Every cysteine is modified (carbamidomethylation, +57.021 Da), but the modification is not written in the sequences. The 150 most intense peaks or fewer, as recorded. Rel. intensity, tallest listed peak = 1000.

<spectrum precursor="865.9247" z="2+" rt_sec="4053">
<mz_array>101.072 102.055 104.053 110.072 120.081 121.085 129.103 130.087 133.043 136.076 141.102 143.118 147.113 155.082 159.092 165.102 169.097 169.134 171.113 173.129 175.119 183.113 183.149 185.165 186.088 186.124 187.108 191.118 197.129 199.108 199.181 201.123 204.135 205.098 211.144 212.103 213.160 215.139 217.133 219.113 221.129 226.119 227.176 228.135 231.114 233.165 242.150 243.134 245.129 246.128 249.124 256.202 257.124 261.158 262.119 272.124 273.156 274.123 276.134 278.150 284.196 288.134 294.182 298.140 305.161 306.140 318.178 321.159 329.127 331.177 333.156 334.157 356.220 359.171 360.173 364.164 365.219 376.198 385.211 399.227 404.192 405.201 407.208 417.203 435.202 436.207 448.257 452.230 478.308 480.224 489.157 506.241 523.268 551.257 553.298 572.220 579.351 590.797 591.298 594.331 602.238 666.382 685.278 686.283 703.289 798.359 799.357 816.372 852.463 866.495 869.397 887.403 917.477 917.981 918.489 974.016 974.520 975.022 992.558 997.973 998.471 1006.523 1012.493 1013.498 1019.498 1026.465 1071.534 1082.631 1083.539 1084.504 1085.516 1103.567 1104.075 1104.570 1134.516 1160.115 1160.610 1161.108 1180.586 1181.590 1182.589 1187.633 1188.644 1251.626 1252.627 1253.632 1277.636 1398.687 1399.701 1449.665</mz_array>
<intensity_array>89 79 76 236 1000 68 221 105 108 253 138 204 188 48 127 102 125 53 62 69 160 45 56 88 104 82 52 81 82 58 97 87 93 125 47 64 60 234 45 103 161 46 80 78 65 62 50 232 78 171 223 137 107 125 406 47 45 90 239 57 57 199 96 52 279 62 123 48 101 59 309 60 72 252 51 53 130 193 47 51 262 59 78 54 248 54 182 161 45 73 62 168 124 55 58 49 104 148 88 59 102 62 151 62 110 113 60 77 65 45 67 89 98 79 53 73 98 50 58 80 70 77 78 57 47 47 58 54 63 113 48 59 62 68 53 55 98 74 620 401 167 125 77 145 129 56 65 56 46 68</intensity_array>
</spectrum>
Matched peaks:
y1 +K	147.113
y2 +F	294.182
y3 +A	365.219
y4 +I	478.308
y5 +T	579.351
y7 +CL	852.463
y8 +C	1012.493
y9 +A	1083.539
y10 +P	1180.586
y10++	590.797
y11 +A	1251.626
y12 +F	1398.687
b2 +FG	205.098
b3 +G	262.119
b4 +A	333.156
b5 +F	480.224
b6 +A	551.257
y1-H2O	129.103
y1-NH3	130.087
a4	305.161
a5	452.230
a6	523.268
internal-GGA	186.088
internal-GAF	276.134
internal-PAC	329.127
internal-PACC	489.157
internal-PACCLT	703.289
immonium F	120.081
immonium C(cam)	133.043
immonium F isotope	121.085
b4 isotope	334.157
y10++ isotope	591.298
y8 isotope	1013.498
y10 isotope	1181.590
y10 2nd isotope	1182.589
y11 isotope	1252.627
y11 2nd isotope	1253.632
y12 isotope	1399.701
Proposed peptide: FGGAFAPACCLTIAFK (prob. 99%)
PTMs: only the fixed ones; Precursor mass error: +1.6 ppm; Share of listed intensity explained: 38%; Bonds covered: 13 of 15; Protein: 1-phosphatidylinositol 4,5-bisphosphate phosphodiesterase delta-3 (Plcd3, Q8K2J0); Location: 125-140; Protein's organism: Mus musculus; Order taken from the database: F1-G2, C10-L11

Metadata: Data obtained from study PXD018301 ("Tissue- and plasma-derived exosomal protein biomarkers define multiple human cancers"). Organisms in this study: Homo sapiens and Mus musculus. The study profiles the proteome of exosomes and exomeres from cancer cell lines, tissue explants, plasma and other bodily fluids to find pan-exosome markers and cancer-specific exosomal protein biomarkers. The proteins had been digested by trypsin. Method used for fragmentation: HCD.